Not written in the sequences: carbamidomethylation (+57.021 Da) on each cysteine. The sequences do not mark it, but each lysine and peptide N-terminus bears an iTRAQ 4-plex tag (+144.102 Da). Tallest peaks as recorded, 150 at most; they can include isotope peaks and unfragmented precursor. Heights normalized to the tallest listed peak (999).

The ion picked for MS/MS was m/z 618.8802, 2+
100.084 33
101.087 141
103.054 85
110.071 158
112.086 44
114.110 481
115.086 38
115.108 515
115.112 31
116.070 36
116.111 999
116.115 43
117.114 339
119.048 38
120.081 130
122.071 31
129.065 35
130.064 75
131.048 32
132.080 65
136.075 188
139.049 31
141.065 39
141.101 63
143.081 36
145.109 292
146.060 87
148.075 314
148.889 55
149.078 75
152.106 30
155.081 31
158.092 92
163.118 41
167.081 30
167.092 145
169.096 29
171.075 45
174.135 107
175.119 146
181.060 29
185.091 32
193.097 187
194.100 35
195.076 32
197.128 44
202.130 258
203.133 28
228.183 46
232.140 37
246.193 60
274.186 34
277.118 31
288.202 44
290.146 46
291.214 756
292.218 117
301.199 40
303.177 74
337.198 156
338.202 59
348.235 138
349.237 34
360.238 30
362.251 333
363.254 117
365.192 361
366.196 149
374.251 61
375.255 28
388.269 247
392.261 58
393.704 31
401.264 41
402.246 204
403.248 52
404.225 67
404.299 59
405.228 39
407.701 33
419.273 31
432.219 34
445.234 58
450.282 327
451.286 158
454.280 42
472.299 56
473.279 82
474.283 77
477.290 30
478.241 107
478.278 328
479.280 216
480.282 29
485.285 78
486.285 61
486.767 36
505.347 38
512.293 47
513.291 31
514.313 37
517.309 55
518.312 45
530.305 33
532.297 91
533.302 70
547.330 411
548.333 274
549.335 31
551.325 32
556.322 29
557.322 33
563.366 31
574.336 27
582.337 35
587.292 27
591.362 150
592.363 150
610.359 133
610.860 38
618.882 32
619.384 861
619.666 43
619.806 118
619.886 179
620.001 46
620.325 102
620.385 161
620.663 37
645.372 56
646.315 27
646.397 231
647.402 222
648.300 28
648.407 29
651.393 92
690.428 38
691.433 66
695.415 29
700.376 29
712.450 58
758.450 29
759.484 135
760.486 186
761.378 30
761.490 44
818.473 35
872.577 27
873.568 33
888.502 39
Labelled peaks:
ion	m/z
tag reporter	116.111
y1	291.214
tag reporter	115.108
tag reporter	114.110
y4	547.330
b2	365.192
tag reporter	117.114
y2	362.251
b3	478.278
a3	450.282
tag ion	145.109
y4 M+1	548.333
b1	202.130
y5	646.397
b3 M+1	479.280
Imm-Y	136.075
a3 M+1	451.286
a2	337.198
b4	591.362
b2 M+1	366.196
y6	759.484
prec-NH3²⁺	610.359
y2 M+1	363.254
y1 M+1	292.218
a1	174.135
y3-NH3	473.279
a2 M+1	338.202
y3-H2O	472.299
tag reporter	116.115
prec-NH3²⁺ M+1	610.860
b5	690.428
y1-NH3	274.186
y4-NH3	530.305
prec²⁺	618.882
tag reporter	115.112
a4	563.366
y4 M+2	549.335
b3 M+2	480.282
b1 M+1	203.133
Peptide candidates: {"GYILVGQAK": 0.99}
Modified residues: only the fixed ones; Molecular formula: C52[13C]6H97N13[15N]2O14; Intensity explained: 50%; Bonds covered: 7 of 8; Residues whose order the peaks leave open: G6-Q7

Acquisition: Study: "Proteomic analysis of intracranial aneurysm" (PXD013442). The sample was sourced from Homo sapiens. Conditions of this sample: material: brain vessel tissue; groups in itraq mix: control and three intracranial aneurysm subgroups (pooled). The sample was digested using trypsin. Run on LTQ Orbitrap, fragmented with HCD.